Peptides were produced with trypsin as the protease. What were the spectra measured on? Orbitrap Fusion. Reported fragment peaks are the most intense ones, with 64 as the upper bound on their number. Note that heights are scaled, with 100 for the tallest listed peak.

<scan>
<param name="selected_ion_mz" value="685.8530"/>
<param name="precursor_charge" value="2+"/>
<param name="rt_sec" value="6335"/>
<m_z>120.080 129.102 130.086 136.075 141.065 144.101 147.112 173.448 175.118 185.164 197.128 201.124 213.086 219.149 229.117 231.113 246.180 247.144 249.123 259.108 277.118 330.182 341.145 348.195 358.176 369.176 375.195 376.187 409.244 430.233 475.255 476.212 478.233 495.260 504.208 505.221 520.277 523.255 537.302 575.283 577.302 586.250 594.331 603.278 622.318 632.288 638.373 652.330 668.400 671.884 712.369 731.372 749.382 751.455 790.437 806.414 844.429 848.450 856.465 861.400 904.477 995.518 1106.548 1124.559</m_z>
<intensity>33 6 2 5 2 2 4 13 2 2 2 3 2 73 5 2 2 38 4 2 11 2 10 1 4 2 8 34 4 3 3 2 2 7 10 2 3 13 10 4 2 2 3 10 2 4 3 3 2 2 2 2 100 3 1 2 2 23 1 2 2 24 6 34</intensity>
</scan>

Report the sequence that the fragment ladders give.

Charge 2+ and m/z 685.8530 put the neutral mass of the precursor at 1369.691 Da.

Here is the y series, read from the C-terminus and starting from water plus a proton (19.018):
y1 147.112: +128.094 = K
y2 246.180: +99.068 = V
y3 409.244: +163.064 = Y
y4 537.302: +128.058 = Q
y5 652.330: +115.028 = D
y6 749.382: +97.052 = P
y7 848.450: +99.068 = V
y8 995.518: +147.068 = F
y9 1124.559: +129.041 = E
Between the last y ion and the whole peptide (MH+): 246.14 = tentatively F + V, order unknown

Take a proton (1.007) as the start and read the b series from the N-terminus:
b2 247.144: +246.137 = tentatively F + V, order unknown
b3 376.187: +129.043 = E
b4 523.255: +147.068 = F
b5 622.318: +99.063 = V

Combined: [246.137 Da]EFVPDQYVK. These steps give only the mass of each gap.

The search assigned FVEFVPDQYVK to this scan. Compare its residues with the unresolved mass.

FV accounts for the 246.137 gap (calc. 246.137).
Total: 1369.692 Da calculated, 1369.691 Da from the precursor.

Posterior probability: 99%
Fragment ions: F immonium (120.08), y1-18 (129.10), y1-17 (130.09), Y immonium (136.08), y1 (147.11), int VP (197.13), int VE-28 (201.12), int PD (213.09), a2 (219.15), int VE (229.12), y2 (246.18), b2 (247.14), int EF-28 (249.12), int EF-18 (259.11), int EF (277.12), int PDQ (341.15), a3 (348.20), b3-18 (358.18), y6(2+) (375.20), b3 (376.19), y3 (409.24), int VEFV (475.26), a4 (495.26), int PDQY (504.21), y4-17 (520.28), b4 (523.26), y4 (537.30), a5 (594.33), int PDQYV (603.28), b5 (622.32), y5 (652.33), y6-18 (731.37), y6 (749.38), y7 (848.45), y8 (995.52), y9-18 (1106.55), y9 (1124.56)